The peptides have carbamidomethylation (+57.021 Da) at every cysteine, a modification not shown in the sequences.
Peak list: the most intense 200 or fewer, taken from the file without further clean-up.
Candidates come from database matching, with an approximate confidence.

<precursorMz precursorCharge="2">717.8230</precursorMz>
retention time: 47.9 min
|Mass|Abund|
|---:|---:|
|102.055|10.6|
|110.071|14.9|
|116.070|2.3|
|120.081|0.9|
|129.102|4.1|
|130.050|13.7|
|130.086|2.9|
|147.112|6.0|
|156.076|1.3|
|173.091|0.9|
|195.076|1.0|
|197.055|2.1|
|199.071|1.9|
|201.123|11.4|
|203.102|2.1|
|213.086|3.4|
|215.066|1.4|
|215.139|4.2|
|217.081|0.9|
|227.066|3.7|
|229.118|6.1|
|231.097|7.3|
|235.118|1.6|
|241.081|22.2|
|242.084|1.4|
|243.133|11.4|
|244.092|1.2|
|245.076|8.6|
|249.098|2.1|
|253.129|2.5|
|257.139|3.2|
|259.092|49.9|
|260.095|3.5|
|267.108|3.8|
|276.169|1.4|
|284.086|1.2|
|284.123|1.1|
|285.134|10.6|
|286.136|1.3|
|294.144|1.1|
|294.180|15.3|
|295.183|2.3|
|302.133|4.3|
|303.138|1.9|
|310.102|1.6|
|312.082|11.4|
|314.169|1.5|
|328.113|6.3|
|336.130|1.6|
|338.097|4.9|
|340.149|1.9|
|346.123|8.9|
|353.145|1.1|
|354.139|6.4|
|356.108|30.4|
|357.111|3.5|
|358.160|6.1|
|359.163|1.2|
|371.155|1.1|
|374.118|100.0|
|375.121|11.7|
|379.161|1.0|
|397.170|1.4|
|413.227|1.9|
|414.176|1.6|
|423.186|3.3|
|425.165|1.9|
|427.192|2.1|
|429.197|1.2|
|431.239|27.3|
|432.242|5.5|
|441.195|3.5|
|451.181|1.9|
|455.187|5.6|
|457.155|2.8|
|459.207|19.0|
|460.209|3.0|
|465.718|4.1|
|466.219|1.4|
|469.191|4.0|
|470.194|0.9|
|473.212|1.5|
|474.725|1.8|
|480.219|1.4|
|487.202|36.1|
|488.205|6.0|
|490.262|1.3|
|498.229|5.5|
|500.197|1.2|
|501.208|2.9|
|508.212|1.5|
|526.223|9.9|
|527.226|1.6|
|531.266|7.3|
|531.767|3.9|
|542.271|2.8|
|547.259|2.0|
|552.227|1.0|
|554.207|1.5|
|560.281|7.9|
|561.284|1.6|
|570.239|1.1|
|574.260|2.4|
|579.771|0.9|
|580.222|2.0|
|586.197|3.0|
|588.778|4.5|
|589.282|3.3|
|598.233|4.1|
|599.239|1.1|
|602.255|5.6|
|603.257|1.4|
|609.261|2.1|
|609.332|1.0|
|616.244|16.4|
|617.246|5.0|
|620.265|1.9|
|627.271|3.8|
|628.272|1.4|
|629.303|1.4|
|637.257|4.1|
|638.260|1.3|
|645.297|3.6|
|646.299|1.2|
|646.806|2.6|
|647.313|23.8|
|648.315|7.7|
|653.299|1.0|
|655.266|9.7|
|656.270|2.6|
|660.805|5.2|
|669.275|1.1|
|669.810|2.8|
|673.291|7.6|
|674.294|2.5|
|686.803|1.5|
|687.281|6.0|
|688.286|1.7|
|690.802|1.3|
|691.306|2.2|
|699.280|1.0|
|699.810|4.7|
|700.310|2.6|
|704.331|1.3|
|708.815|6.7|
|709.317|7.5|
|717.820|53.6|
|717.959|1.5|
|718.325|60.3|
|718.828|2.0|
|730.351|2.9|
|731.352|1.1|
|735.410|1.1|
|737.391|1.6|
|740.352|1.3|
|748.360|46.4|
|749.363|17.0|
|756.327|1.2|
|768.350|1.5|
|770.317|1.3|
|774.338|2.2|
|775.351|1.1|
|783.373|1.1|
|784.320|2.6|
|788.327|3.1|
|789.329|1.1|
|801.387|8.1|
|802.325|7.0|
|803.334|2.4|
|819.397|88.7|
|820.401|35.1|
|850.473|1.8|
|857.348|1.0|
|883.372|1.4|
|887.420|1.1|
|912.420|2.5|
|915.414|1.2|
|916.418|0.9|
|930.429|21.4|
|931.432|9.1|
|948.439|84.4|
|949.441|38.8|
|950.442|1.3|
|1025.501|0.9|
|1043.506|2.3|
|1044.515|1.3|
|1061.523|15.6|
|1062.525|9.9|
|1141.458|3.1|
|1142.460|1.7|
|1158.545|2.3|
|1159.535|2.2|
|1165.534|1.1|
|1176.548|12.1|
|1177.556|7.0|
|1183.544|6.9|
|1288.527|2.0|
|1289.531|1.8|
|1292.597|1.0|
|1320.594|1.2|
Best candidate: (+27.99)-TEDLEATSEHFK, 85%
Modifications: formylation on the N-terminus; Molecular formula: C61H91N15O25; Calculated mass: 1433.6311 Da; Explained intensity: 84%; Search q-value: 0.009; From protein: Vesicle-associated membrane protein 8 (VAMP8, Q9BV40); Location: 48-59; Species: Homo sapiens; Neutral mass: 1433.631 Da; Residues whose order the peaks leave open: none
Peak annotations: 147.11 (y1) | 294.18 (y2) | 431.24 (y3) | 560.28 (y4) | 647.31 (y5) | 748.36 (y6) | 819.40 (y7) | 948.44 (y8) | 474.73 (y8²⁺) | 1061.52 (y9) | 531.27 (y9²⁺) | 1176.55 (y10) | 588.78 (y10²⁺) | 653.30 (y11²⁺) | 130.05 (b1) | 259.09 (b2) | 374.12 (b3) | 487.20 (b4) | 616.24 (b5) | 687.28 (b6) | 788.33 (b7) | 1141.46 (b10) | 1288.53 (b11) | 129.10 (y1-H2O) | 130.09 (y1-NH3) | 276.17 (y2-H2O) | 413.23 (y3-H2O) | 542.27 (y4-H2O) | 629.30 (y5-H2O) | 730.35 (y6-H2O) | 801.39 (y7-H2O) | 930.43 (y8-H2O) | 465.72 (y8-H2O²⁺) | 1043.51 (y9-H2O) | 1158.55 (y10-H2O) | 579.77 (y10-H2O²⁺) | 241.08 (b2-H2O) | 356.11 (b3-H2O) | 469.19 (b4-H2O) | 598.23 (b5-H2O) | 669.28 (b6-H2O) | 770.32 (b7-H2O) | 857.35 (b8-H2O) | 102.06 (a1) | 231.10 (a2) | 346.12 (a3) | 459.21 (a4) | 708.82 (precursor-H2O²⁺) | 717.82 (precursor²⁺) | 173.09 (internal AT) | 199.07 (internal SE-H2O) | 201.12 (internal DL-CO) | 215.14 (internal LE-CO) | 217.08 (internal SE) | 227.07 (internal ED-H2O) | 229.12 (internal DL) | 243.13 (internal LE) | 245.08 (internal ED) | 249.10 (internal EH-H2O) | 257.14 (internal HF-CO) | 267.11 (internal EH) | 284.12 (internal EAT-H2O) | 285.13 (internal HF) | 302.13 (internal EAT) | 314.17 (internal LEA) | 336.13 (internal SEH-H2O) | 340.15 (internal EDL-H2O) | 354.14 (internal SEH) | 358.16 (internal EDL) | 414.18 (internal EHF) | 429.20 (internal DLEA) | 455.19 (internal TSEH) | 501.21 (internal SEHF) | 110.07 (imm. H) | 120.08 (imm. F) | 242.08 (b2-H2O iso1) | 260.10 (b2 iso1) | 286.14 (internal HF iso1) | 295.18 (y2 iso1) | 303.14 (internal EAT iso1) | 357.11 (b3-H2O iso1) | 359.16 (internal EDL iso1) | 375.12 (b3 iso1) | 432.24 (y3 iso1) | 460.21 (a4 iso1) | 466.22 (y8-H2O²⁺ iso1) | 470.19 (b4-H2O iso1) | 488.21 (b4 iso1) | 531.77 (y9²⁺ iso1) | 561.28 (y4 iso1) | 589.28 (y10²⁺ iso1) | 599.24 (b5-H2O iso1) | 617.25 (b5 iso1) | 648.32 (y5 iso1) | 688.29 (b6 iso1) | 709.32 (precursor-H2O²⁺ iso1) | 718.33 (precursor²⁺ iso1) | 718.83 (precursor²⁺ iso2) | 731.35 (y6-H2O iso1) | 749.36 (y6 iso1) | 789.33 (b7 iso1) | 820.40 (y7 iso1) | 931.43 (y8-H2O iso1) | 949.44 (y8 iso1) | 950.44 (y8 iso2) | 1044.52 (y9-H2O iso1) | 1062.53 (y9 iso1) | 1142.46 (b10 iso1) | 1177.56 (y10 iso1) | 1289.53 (b11 iso1)

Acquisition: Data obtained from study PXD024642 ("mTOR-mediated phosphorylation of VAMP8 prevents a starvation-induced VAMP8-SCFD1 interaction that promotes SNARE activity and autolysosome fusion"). Species sampled: Homo sapiens. The digesting enzyme was trypsin. Mass spectrometer LTQ Orbitrap, fragmentation HCD.